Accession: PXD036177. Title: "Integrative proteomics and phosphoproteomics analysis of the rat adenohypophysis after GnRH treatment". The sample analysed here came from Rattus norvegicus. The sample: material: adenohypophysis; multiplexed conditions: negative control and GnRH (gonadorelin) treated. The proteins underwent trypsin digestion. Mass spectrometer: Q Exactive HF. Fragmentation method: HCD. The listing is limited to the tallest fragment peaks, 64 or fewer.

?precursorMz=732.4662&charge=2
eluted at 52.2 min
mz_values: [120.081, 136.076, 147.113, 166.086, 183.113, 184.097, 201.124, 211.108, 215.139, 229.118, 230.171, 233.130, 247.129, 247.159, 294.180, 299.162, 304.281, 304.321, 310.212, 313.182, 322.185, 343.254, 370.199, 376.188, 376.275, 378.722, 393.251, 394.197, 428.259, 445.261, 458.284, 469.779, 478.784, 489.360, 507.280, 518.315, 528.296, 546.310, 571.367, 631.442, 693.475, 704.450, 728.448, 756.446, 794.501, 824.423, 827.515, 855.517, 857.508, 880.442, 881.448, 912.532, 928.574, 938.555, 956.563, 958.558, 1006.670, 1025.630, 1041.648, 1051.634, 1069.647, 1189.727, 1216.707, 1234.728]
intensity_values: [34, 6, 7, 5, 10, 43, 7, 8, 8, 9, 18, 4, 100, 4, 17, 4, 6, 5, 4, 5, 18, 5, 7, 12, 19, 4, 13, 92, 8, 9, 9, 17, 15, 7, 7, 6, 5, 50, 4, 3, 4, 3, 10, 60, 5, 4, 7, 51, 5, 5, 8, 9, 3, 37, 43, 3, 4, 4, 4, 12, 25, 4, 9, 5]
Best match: (+229.16)-LDLVYAALK(+229.16) (fairly confident, 90%)
Chemical formula: C64[13C]8H120N12[15N]2O17 | Theoretical neutral mass: 1462.9165 Da | Error: +0.9 ppm | Share of listed intensity explained: 9% | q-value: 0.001 | Neutral mass: 1462.918 Da
Peak assignments:
136.076 → immonium Y
230.171 → tag ion
343.254 → b1
376.275 → y1
458.284 → b2
489.360 → y2
571.367 → b3
631.442 → y4
794.501 → y5
1006.670 → y7